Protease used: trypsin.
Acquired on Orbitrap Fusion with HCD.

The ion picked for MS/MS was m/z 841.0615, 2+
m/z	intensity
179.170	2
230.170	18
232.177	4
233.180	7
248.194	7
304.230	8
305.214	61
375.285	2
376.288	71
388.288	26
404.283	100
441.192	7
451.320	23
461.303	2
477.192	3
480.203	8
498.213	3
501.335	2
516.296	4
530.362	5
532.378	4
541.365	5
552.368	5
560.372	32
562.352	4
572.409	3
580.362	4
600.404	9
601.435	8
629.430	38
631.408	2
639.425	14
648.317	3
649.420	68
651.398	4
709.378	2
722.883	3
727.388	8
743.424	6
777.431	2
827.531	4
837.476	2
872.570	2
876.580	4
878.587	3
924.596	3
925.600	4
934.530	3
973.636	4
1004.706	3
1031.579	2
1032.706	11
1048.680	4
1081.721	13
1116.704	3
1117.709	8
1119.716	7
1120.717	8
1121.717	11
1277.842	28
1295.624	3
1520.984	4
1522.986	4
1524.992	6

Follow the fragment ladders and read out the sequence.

In neutral form, the 2+ precursor at m/z 841.0615 has a mass of 1680.108 Da.

Reading from the C-terminal end, the y series starts at water plus a proton (19.018):
y1 451.320: +432.302 = K(+304.21)
y2 552.368: +101.048 = T
y3 649.420: +97.052 = P
y4 1081.721: +432.301 = K(+304.21)
y6 1277.842: +196.121 = maybe P + V; order not shown
Whole peptide (MH+) minus the last y ion: 403.27 = V with the terminal +304.21

Take a proton (1.007) as the start and read the b series from the N-terminus:
b1 404.283: +403.276 = V with the terminal +304.21
b2 501.335: +97.052 = P
b3 600.404: +99.069 = V
b4 1032.706: +432.302 = K(+304.21)
Last b ion to MH+ minus water: 630.40 = an unassigned stretch

The peptide (+304.21)-VPVK(+304.21)PTK(+304.21) is the match, with a theoretical mass of 1680.112 Da.

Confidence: near certain
Annotation: {"tag ion": 305.214, "a1": 376.288, "b1": 404.283, "y1": 451.320, "b2": 501.335, "internal K(+304.21)P": 530.362, "internal VK(+304.21)": 532.378, "y4^2+": 541.365, "y2": 552.368, "a3": 572.409, "b3": 600.404, "internal PVK(+304.21)": 629.430, "y3-18": 631.408, "y6^2+": 639.425, "y3": 649.420, "internal PVK(+304.21)PT": 827.531, "a4": 1004.706, "b4": 1032.706, "y4": 1081.721, "y6": 1277.842}